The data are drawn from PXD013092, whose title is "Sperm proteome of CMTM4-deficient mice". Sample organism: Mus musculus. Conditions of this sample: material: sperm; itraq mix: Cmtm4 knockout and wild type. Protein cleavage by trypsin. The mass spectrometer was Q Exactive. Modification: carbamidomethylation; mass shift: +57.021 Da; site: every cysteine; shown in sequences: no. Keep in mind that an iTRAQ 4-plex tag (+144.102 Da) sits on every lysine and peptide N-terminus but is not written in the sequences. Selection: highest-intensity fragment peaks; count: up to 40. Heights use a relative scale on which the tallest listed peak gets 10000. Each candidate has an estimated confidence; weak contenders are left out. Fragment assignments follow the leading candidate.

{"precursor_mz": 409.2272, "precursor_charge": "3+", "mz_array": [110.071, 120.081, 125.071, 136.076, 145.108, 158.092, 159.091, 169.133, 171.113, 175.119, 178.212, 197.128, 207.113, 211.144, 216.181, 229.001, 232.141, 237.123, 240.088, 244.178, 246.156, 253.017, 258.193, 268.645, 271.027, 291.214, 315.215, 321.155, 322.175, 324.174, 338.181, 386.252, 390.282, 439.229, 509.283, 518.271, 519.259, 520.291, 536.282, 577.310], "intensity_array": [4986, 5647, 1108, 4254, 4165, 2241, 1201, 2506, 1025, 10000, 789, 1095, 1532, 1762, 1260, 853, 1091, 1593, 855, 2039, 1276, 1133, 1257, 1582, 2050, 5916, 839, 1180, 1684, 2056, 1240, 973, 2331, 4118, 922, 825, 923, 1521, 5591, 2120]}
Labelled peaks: {"y1": 175.119, "y2": 338.181, "y3": 439.229, "y4": 536.282, "y4++": 268.645, "b1": 244.178, "b3": 520.291, "b4": 577.310, "y1-NH3": 158.092, "y2-NH3": 321.155, "y4-H2O": 518.271, "y4-NH3": 519.259, "a1": 216.181, "GI internal": 171.113, "IP internal": 211.144, "F immonium": 120.081, "Y immonium": 136.076, "intact tag": 145.108}
Sequence: VFEGIPTYR
Confidence: 0.99
Alternative assignments: n/a
Theoretical neutral mass: 1224.6625 Da
Matched intensity: 58%
Protein match: Scavenger receptor class B member 1 (Scarb1, Q61009)
Location: 292-300
Observed mass: 1224.660 Da
Order not shown by the fragments: F2-E3